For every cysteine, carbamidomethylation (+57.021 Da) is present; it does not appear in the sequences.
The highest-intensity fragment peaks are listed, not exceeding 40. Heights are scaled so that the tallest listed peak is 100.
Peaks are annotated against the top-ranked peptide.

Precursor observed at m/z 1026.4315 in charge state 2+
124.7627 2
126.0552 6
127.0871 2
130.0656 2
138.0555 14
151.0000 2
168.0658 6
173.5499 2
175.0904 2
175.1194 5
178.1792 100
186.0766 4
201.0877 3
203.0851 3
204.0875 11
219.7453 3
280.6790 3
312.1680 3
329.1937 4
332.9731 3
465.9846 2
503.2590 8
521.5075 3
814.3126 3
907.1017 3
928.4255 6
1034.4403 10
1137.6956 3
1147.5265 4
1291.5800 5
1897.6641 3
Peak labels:
1034.4403	y10
503.2590	y5
175.1194	y1
1291.5800	y13
329.1937	y3
1147.5265	y11
312.1680	y3-NH3
203.0851	b2
175.0904	a2
ID: AMAEEDNGSIGEETDSSPGR, probability 90%
Theoretical neutral mass: 2050.8386 Da
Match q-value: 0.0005
Source protein: Stromal interaction molecule 1 (Stim1, P70302)
Position in protein: 652-671
Organism: Mus musculus

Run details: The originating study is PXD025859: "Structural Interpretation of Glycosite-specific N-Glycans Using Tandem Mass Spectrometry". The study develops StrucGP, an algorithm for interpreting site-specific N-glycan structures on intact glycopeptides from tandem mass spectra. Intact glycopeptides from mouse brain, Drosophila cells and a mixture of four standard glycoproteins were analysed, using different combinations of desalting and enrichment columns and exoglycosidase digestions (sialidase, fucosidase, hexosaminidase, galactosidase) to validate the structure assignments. Conditions of this sample: organism: Mus musculus; material: brain; treatment: fucosidase. The peptides result from digestion with trypsin. Fragmentation by HCD; spectra measured on Orbitrap Fusion Lumos.